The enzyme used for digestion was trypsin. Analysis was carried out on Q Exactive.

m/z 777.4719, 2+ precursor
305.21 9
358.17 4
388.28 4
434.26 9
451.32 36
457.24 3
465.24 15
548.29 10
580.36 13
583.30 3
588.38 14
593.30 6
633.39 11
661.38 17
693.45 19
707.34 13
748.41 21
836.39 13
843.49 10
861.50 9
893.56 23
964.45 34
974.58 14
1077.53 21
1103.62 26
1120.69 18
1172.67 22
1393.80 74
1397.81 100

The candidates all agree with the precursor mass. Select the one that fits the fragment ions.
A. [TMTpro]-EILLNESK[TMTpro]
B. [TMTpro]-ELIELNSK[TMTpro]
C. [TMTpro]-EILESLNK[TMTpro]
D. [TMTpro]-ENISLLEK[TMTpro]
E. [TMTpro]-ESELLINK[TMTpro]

The answer is [TMTpro]-ENISLLEK[TMTpro], option D. Number of matched b and y ions: 4 for A, 4 for B, 4 for C, 12 for D and 4 for E.

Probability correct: 99%
Peaks accounted for: 305.21 cleaved tag; 434.26 b1; 451.32 y1; 548.29 b2; 580.36 y2; 633.39 a3; 661.38 b3; 693.45 y3; 748.41 b4; 843.49 b5-H2O; 861.50 b5; 893.56 y5; 974.58 b6; 1103.62 b7; 1120.69 y7